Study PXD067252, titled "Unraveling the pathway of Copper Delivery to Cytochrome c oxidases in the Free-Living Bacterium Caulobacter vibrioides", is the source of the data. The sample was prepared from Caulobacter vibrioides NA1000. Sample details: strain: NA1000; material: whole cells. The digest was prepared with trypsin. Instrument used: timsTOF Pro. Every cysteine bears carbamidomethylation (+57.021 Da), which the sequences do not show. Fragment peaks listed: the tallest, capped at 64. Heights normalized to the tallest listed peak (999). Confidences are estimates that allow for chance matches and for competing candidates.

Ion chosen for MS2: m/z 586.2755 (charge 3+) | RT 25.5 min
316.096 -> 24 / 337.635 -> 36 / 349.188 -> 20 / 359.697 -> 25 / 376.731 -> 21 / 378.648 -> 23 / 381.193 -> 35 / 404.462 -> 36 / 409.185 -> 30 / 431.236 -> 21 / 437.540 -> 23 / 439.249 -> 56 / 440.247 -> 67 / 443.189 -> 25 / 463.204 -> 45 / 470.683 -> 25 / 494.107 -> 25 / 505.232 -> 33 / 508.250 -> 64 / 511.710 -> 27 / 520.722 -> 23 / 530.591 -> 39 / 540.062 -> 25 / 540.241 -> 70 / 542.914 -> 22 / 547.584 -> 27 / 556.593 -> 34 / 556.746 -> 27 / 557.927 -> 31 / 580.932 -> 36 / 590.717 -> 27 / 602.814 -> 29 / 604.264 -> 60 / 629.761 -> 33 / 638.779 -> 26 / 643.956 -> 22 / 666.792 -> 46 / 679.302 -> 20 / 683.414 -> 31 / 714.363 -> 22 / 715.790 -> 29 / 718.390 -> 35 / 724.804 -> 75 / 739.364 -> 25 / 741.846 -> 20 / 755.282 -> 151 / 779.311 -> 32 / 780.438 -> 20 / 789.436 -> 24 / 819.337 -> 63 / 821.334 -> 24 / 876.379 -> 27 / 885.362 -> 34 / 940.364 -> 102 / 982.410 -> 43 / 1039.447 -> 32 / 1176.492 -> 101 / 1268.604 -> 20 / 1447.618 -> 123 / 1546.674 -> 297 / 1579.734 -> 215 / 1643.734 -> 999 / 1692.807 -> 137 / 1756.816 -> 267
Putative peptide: LPVDGVHVGQSDM[+15.9949]ACR, 99%
Molecular formula: C71H117N23O25S2
Mass error: +0.8 ppm
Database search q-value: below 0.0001
Protein match: Thiamine-phosphate synthase (thiE, A0A0H3CD41)
Protein's organism: Caulobacter vibrioides
Precursor neutral mass: 1755.805 Da
Residues whose order the peaks leave open: G5-V6, G9-Q10, S11-R16
Assignments:
316.096 -> 24 "n/a" / 337.635 -> 36 "n/a" / 349.188 -> 20 "n/a" / 359.697 -> 25 "b7^2" / 376.731 -> 21 "n/a" / 378.648 -> 23 "n/a" / 381.193 -> 35 "n/a" / 404.462 -> 36 "n/a" / 409.185 -> 30 "internal DGVH" / 431.236 -> 21 "n/a" / 437.540 -> 23 "n/a" / 439.249 -> 56 "n/a" / 440.247 -> 67 "n/a" / 443.189 -> 25 "n/a" / 463.204 -> 45 "n/a" / 470.683 -> 25 "y8^2" / 494.107 -> 25 "n/a" / 505.232 -> 33 "n/a" / 508.250 -> 64 "n/a" / 511.710 -> 27 "y9-NH3^2" / 520.722 -> 23 "n/a" / 530.591 -> 39 "n/a" / 540.062 -> 25 "n/a" / 540.241 -> 70 "n/a" / 542.914 -> 22 "n/a" / 547.584 -> 27 "n/a" / 556.593 -> 34 "n/a" / 556.746 -> 27 "n/a" / 557.927 -> 31 "n/a" / 580.932 -> 36 "n/a" / 590.717 -> 27 "n/a" / 602.814 -> 29 "n/a" / 604.264 -> 60 "n/a" / 629.761 -> 33 "y11-NH3^2" / 638.779 -> 26 "n/a" / 643.956 -> 22 "n/a" / 666.792 -> 46 "y12^2" / 679.302 -> 20 "n/a" / 683.414 -> 31 "n/a" / 714.363 -> 22 "n/a" / 715.790 -> 29 "y13-NH3^2" / 718.390 -> 35 "b7" / 724.804 -> 75 "n/a" / 739.364 -> 25 "n/a" / 741.846 -> 20 "n/a" / 755.282 -> 151 "y6" / 779.311 -> 32 "n/a" / 780.438 -> 20 "n/a" / 789.436 -> 24 "n/a" / 819.337 -> 63 "n/a" / 821.334 -> 24 "n/a" / 876.379 -> 27 "n/a" / 885.362 -> 34 "n/a" / 940.364 -> 102 "y8" / 982.410 -> 43 "n/a" / 1039.447 -> 32 "y9" / 1176.492 -> 101 "y10" / 1268.604 -> 20 "n/a" / 1447.618 -> 123 "y13" / 1546.674 -> 297 "y14" / 1579.734 -> 215 "y15-CH4SO" / 1643.734 -> 999 "y15" / 1692.807 -> 137 "n/a" / 1756.816 -> 267 "precursor"